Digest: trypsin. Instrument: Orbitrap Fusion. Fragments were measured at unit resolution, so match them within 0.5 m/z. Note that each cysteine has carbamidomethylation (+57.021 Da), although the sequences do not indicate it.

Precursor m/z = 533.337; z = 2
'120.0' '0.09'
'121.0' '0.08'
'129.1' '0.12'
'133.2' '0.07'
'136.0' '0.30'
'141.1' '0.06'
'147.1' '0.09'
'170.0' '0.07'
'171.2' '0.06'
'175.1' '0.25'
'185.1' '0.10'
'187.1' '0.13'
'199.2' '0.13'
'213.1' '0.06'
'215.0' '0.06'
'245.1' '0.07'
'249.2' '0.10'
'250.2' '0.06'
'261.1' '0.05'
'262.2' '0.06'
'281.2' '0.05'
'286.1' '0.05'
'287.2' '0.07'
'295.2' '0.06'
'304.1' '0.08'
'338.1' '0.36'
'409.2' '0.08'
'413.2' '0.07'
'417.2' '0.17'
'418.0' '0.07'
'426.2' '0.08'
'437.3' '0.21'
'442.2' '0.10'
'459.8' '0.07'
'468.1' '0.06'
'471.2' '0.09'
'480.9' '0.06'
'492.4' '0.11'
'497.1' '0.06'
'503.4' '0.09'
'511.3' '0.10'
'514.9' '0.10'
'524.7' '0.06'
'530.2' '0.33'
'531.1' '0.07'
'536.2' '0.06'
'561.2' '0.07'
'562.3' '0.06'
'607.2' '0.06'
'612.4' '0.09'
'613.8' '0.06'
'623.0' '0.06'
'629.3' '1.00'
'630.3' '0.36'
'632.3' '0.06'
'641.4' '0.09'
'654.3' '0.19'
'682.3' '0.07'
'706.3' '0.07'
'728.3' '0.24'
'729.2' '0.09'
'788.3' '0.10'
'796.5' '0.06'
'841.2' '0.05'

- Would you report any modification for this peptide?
  Yes, the peptide has cyclisation to pyroglutamate on the N-terminus.

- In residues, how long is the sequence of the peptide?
  Residue count: 9.

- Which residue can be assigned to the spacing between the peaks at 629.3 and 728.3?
  The separation is 99.0, consistent with valine (V) at residue mass 99.1.

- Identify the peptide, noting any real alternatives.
  [-17.0265]-QILVVLLER
Confidence: very strong, 99%

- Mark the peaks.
  175.1  y1
286.1  y2-H2O
287.2  y2-NH3
304.1  y2
338.1  b3
409.2  a4
417.2  y3
437.3  b4
530.2  y4
531.1  y4 isotope
536.2  b5
629.3  y5
630.3  y5 isotope
632.3  b6-NH3
728.3  y6
729.2  y6 isotope

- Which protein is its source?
  LD21615p (Dmel\CG2875, Q9W4R1, Drosophila melanogaster), residues 252 to 260.

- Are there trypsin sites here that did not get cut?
  The peptide contains none.

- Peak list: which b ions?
  b3, b4 and b5.

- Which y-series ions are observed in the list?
  y1, y2, y3, y4, y5 and y6.